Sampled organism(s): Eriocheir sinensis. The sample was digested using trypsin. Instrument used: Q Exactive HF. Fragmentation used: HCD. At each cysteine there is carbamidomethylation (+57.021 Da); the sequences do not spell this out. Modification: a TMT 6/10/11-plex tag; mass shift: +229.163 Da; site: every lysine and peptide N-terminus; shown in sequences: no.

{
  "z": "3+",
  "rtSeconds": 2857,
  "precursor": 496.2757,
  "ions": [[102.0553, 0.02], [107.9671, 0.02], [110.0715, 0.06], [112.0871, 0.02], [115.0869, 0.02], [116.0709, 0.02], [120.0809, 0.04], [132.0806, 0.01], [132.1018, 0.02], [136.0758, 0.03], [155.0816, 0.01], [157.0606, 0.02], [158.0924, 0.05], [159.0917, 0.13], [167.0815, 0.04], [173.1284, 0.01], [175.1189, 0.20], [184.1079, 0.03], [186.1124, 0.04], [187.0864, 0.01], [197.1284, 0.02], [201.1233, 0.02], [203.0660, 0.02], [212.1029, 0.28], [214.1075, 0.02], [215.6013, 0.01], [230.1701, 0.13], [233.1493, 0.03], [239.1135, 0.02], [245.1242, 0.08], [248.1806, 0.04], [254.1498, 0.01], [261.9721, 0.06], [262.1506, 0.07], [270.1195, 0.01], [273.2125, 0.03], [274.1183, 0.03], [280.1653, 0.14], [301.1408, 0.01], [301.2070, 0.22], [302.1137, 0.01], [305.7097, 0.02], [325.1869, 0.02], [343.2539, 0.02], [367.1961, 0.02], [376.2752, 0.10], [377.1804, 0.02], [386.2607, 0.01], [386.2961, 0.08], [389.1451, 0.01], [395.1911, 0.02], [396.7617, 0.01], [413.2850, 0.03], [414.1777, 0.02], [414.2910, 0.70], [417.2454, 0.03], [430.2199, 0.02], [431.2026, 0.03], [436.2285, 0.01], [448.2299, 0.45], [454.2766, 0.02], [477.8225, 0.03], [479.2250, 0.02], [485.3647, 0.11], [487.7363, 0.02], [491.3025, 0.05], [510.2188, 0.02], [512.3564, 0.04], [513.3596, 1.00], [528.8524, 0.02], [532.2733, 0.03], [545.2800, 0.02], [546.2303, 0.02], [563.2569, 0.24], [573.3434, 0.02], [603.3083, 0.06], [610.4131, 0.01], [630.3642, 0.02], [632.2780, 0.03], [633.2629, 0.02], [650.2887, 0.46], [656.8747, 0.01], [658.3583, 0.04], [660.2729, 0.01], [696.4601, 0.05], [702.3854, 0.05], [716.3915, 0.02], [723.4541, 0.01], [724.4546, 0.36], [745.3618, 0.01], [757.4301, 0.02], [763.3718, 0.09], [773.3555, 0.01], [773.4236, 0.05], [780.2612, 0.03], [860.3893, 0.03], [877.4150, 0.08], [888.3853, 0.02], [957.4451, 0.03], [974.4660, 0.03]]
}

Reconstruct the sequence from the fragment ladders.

Taking the precursor at m/z 496.2757 with its charge of 3+, we get a neutral mass of 1485.805 Da.

In the y series, reading runs from the C-terminus and begins at water plus a proton (19.018):
y1 175.1189: +156.1011 = R
y2 262.1506: +87.0317 = S
y3 448.2299: +186.0793 = W
y4 563.2569: +115.0270 = D
y5 650.2887: +87.0318 = S
y6 763.3718: +113.0831 = L/I
y7 877.4150: +114.0432 = N
y8 974.4660: +97.0510 = P
Mass difference, last y ion to MH+: 512.35 = an open gap

We read the b series from the N-terminus, starting from a proton (1.007):
b1 301.2070: +300.1997 = A with the terminal +229.16
b2 414.2910: +113.0840 = L/I
b3 513.3596: +99.0686 = V
b4 610.4131: +97.0535 = P
b5 724.4546: +114.0415 = N

The spectrum is assigned to ALVPNISDWSR, calculated mass 1485.814 Da. Telling L from I takes more than these masses.

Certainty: confident
Fragment assignments: Imm-R-NH3 112.09 | y1-NH3 158.09 | Imm-W 159.09 | internal IS-CO 173.13 | y1 175.12 | internal PN-CO 184.11 | internal VP 197.13 | internal IS 201.12 | internal SD 203.07 | internal PN 212.10 | tag ion 230.17 | y2-NH3 245.12 | y2 262.15 | a1 273.21 | internal WS 274.12 | b1 301.21 | internal DW 302.11 | internal PNI 325.19 | a2 386.30 | internal SDW 389.15 | b2 414.29 | y3-H2O 430.22 | y3-NH3 431.20 | y3 448.23 | y8-NH3 2+ 479.23 | a3 485.36 | y8 2+ 487.74 | b3 513.36 | y4-NH3 546.23 | y4 563.26 | b4 610.41 | y5-H2O 632.28 | y5-NH3 633.26 | y5 650.29 | a5 696.46 | b5 724.45 | y6-H2O 745.36 | y6 763.37 | y7-NH3 860.39 | y7 877.42 | y8-NH3 957.45 | y8 974.47